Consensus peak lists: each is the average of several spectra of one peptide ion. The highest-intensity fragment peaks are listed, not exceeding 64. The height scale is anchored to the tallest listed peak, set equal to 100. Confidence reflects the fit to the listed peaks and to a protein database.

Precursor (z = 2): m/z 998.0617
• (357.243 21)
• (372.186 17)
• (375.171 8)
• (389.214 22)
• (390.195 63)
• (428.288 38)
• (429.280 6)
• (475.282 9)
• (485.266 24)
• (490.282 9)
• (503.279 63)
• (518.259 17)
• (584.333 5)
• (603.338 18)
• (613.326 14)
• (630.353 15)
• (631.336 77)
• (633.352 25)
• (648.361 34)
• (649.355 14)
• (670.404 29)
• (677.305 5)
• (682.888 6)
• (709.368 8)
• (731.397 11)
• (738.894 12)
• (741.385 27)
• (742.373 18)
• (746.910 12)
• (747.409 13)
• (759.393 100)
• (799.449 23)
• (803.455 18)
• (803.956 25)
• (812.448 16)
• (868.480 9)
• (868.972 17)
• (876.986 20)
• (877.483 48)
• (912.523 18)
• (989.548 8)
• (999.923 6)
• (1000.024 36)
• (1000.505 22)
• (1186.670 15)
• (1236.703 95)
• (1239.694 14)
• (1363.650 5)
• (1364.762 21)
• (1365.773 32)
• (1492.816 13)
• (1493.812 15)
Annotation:
357.243 y3+ +PIK
428.288 y4+ +A
670.404 y6+ +LE
799.449 y7+ +E
912.523 y8+ +L
1236.703 y11+ +PNL
1364.762 y12+ +Q
682.888 y12++
1492.816 y13+ +Q
746.910 y13++
803.455 y14++ +L
876.986 y15++ +F
390.195 b3+ +EIF
503.279 b4+ +L
631.336 b5+ +Q
759.393 b6+ +Q
868.480 y15-NH3++
372.186 b3-H2O+
485.266 b4-H2O+
613.326 b5-H2O+
741.385 b6-H2O+
742.373 b6-NH3+
475.282 a4+
603.338 a5+
731.397 a6+
989.548 precursor-NH3++
389.214 FLQ internal
747.409 y13++ iso1
803.956 y14++ iso1
868.972 y15-NH3++ iso1
1365.773 y12+ iso1
1493.812 y13+ iso1
Peptide call: EIFLQQPNLLELEAPIK - secure
Mods: none
Protein match: Serine/threonine-protein phosphatase PP1 (PP1, P22198)
Protein positions: 41-57
Stretches of unproven order: E1-I2, P7-L9, L12-E13, P15-K17

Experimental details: The sample was sourced from Zea mays. The experiment used CID for fragmentation.